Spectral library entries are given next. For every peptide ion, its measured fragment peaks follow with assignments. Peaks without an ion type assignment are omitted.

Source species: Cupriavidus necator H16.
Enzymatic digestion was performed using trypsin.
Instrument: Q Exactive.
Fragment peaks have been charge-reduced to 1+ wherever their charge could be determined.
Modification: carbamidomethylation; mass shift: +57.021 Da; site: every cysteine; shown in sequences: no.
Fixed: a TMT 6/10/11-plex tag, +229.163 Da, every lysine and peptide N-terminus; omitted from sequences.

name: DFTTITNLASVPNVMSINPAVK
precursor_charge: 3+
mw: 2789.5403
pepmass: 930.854
Mz: [120.082,141.103,169.098,184.109,186.125,197.129,200.141,212.104,214.120,216.099,228.136,230.172,266.151,284.162,311.173,345.199,376.278,442.214,475.347,529.246,546.384,593.316,643.436,676.351,694.363,757.479,789.437,807.448,870.563,890.484,908.497,957.594,1004.529,1022.539,1088.634,1135.625,1206.659,1275.679,1293.692,1374.748,1398.802]
int: [14.4,6.9,9.3,6.6,6.3,7.1,6.7,65.1,5.6,14.0,9.2,50.8,8.7,5.6,47.8,6.7,65.6,7.5,21.0,6.7,9.1,13.1,100.0,16.2,45.6,48.8,17.2,41.9,10.4,49.0,41.1,17.4,24.1,55.0,15.5,46.8,17.0,29.8,20.4,12.8,27.7]
ion: ["imm(F)","int PA-CO","int PA","int PN-CO","int NV-CO","int VP","int NL-CO","int PN","int NV","int TN","int NL","cleaved tag","int SVP-H2O","int SVP","int VPN","b(1)","y(1)","int PNVM","y(2)","int PNVMS","y(3)","b(3)","y(4)","b(4)-H2O","b(4)","y(5)","b(5)-H2O","b(5)","y(6)","b(6)-H2O","b(6)","y(7)","b(7)-H2O","b(7)","y(8)","b(8)","b(9)","b(10)-H2O","b(10)","b(11)-H2O","y(11)"]
Estimated probability: 0.99

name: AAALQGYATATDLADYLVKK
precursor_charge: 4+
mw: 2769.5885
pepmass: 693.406
Mz: [101.072,136.077,145.098,155.082,173.093,186.089,193.098,201.124,217.083,221.094,229.120,230.171,235.109,301.209,367.271,372.248,376.277,415.288,416.807,443.284,473.353,528.373,556.368,684.428,733.533,741.448,832.602,904.510,975.545,1108.757,1223.780,1294.819,1407.900,1522.927,1623.976,1695.013,1778.045,1796.061]
int: [15.2,100.0,6.1,8.3,13.0,4.2,12.0,3.7,4.3,5.2,3.8,31.6,4.3,4.8,9.5,8.8,30.1,3.7,7.6,45.2,3.9,3.9,40.4,44.6,8.3,91.7,10.3,21.1,7.0,43.8,22.4,39.4,35.7,17.3,43.7,26.8,7.0,19.9]
ion: ["imm(Q)","imm(Y)","int AT-CO","int AT-H2O","int AT","int QG","int GY-CO","int DL-CO","int TD","int GY","int DL","cleaved tag","int YA","b(1)","y(2)++","b(2)","y(1)","a(3)","y(3)++","b(3)","y(4)++","a(4)","b(4)","b(5)","y(2)","b(6)","y(3)","b(7)","b(8)","y(5)","y(6)","y(7)","y(8)","y(9)","y(10)","y(11)","y(12)-H2O","y(12)"]
Estimated probability: 0.99

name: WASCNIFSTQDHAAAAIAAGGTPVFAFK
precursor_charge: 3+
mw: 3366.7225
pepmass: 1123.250
Mz: [110.072,120.082,169.135,197.130,209.105,225.100,230.115,230.172,244.095,253.095,280.143,376.279,388.257,416.253,432.175,487.289,523.347,574.321,594.384,734.350,741.452,820.396,829.889,848.394,933.482,937.575,961.480,972.451,1038.620,1095.641,1108.548,1152.669,1195.579,1223.705,1278.613,1294.735,1296.620,1407.817,1478.847,1539.717,1549.889,1648.783,1676.776,1719.817,1729.790,1747.815,1800.826,1818.851,1889.890,1960.925,2073.998]
int: [61.2,13.4,7.7,7.0,7.6,8.9,4.1,59.6,4.9,4.9,3.9,39.3,6.1,17.4,4.4,18.2,26.2,6.6,35.9,6.8,33.7,4.8,7.4,35.9,14.9,62.7,41.2,10.2,4.9,5.1,29.7,31.5,11.5,17.7,4.1,27.6,5.2,12.0,5.9,41.6,4.4,47.7,77.7,20.4,14.2,86.6,11.3,100.0,80.9,64.5,14.6]
ion: ["imm(H)","imm(F)","int PV-CO","int PV","int HA","int DH-CO","int TQ","cleaved tag","int QD","int DH","int HAA","y(1)","a(1)","b(1)","int STQD","b(2)","y(2)","b(3)","y(3)","b(4)","y(4)","a(5)","b(12)-H2O++","b(5)","a(6)","y(6)","b(6)","b(16)-NH3++","y(7)","y(8)","b(7)","y(9)","b(8)","y(10)","b(9)-H2O","y(11)","b(9)","y(12)","y(13)","b(11)","y(14)","a(12)","b(12)","a(13)","b(13)-H2O","b(13)","b(14)-H2O","b(14)","b(15)","b(16)","b(17)"]
Estimated probability: 0.99